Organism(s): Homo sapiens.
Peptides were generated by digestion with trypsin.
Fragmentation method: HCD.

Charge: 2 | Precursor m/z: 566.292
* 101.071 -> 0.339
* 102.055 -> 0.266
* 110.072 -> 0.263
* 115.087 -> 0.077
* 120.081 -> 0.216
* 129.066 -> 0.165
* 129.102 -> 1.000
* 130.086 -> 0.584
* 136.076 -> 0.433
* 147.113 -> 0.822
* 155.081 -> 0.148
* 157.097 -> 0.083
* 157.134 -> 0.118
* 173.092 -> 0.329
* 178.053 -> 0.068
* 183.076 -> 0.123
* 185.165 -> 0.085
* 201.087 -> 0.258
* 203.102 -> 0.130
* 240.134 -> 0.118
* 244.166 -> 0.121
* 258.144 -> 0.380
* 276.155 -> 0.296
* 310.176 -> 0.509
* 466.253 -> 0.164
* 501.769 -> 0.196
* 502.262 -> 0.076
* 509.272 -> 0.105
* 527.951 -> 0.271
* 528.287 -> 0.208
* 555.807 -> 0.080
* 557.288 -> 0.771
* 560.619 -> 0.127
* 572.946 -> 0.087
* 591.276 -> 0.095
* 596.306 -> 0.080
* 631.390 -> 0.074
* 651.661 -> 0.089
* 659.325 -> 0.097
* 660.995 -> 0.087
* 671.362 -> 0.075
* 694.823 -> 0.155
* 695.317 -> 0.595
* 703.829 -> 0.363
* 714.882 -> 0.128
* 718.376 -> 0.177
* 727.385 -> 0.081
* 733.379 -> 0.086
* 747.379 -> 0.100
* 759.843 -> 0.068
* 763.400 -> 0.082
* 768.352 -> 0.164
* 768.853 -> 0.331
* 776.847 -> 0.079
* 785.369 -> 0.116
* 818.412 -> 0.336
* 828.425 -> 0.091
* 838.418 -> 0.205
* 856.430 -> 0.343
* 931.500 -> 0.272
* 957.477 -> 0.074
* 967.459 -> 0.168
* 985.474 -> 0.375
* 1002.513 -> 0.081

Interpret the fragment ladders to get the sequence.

Taking the precursor at m/z 566.292 with its charge of 2+, we get a neutral mass of 1130.569 Da.

y series, read from the C-terminus, starting from water plus a proton (19.018):
y1 147.113: +128.095 = K
y2 276.155: +129.042 = E
y4 591.276: +315.121 = a gap, perhaps E + W
y5 747.379: +156.103 = R
y6 818.412: +71.033 = A
y7 931.500: +113.088 = L/I
From the last y ion up to MH+: 200.08 = a gap, perhaps A + E

With a proton (1.007) as the starting point, the b ladder from the N-terminus reads:
b2 201.087: +200.080 = a gap, perhaps A + E
b 727.385: +526.298 = a stretch of undetermined residues
b 856.430: +129.045 = E
b 985.474: +129.044 = E
Last b ion to MH+ minus water: 128.09 = K

Across the two ladders, b 727.385 to the complement of y 591.276: 186.08 = W

What the steps support is [200.080 Da]LARWEEK; they leave the rest open. L is written for L/I.

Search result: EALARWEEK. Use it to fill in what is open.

200.080 Da is EA, whose residues add up to 200.080.
Calculated mass 1130.572 Da; observed 1130.569 Da.

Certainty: firm, 99%
Peak labels:
y(1)-H2O 129.102
y(1) 147.113
parent-H2O++ 557.288
y(1)-NH3 130.086
y(2)-H2O 258.144
b(8) 985.474
b(7) 856.430
y(6) 818.412
a(2) 173.092
y(2) 276.155
y(7) 931.500
a(1) 102.055
b(2) 201.087
b(7)-H2O 838.418
y(8)++ 501.769
b(8)-H2O 967.459
y(7)++ 466.253
b(2)-H2O 183.076
y(5) 747.379
y(4) 591.276
b(6) 727.385
a(8) 957.477